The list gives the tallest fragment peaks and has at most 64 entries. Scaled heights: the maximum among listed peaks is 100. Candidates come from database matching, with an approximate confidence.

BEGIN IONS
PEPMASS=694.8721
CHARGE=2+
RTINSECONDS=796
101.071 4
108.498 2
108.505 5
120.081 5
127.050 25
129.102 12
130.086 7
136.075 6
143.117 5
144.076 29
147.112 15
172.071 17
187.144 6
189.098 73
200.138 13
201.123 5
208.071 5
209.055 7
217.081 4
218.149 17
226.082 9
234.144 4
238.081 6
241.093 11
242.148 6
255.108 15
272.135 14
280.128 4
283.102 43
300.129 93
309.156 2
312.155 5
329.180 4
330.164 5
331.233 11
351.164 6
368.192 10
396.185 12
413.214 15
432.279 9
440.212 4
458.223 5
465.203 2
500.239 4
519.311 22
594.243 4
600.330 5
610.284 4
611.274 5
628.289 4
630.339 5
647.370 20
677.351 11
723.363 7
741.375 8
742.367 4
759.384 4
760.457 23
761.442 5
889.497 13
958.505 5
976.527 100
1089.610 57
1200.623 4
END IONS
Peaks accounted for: y9 976.53, b2 300.13, y10 1089.61, b2-NH3 283.10, a1 144.08, y7 760.46, y5 519.31, y6 647.37, b1 172.07, y2 218.15, b3 413.21, y1 147.11, a2 272.14, y8 889.50, y2-H2O 200.14, y1-H2O 129.10, b3-NH3 396.19, y3 331.23, y4 432.28, y1-NH3 130.09, internal-QI 242.15, internal-ISE-H2O 312.16, b5-H2O 611.27, y2-NH3 201.12, y11-H2O 2+ 600.33, internal-ISE 330.16, y6-NH3 630.34, internal-QISE 458.22, internal-QIS 329.18, Imm-Q 101.07, b4 500.24, b6 742.37, internal-SE 217.08
Ranked matches:
1. (cam)-NQISELQSTIAK | strong
Mods: carbamidomethylation on the N-terminus
Chemical formula: C58H101N17O22
Calculated monoisotopic mass: 1387.7307 Da
Intensity explained: 69%
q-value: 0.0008
Protein: Myosin-2 heavy chain (mhcA, P08799)
Location: 1157-1168
Species: Dictyostelium discoideum
Neutral mass: 1387.730 Da

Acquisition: Species listed for the study: Dictyostelium discoideum and Salmonella enterica subsp. enterica serovar Typhimurium str. 14028S. Sample details: fraction: gel slice 2. Cleavage enzyme: trypsin. Mass spectrometer Q Exactive, fragmentation HCD.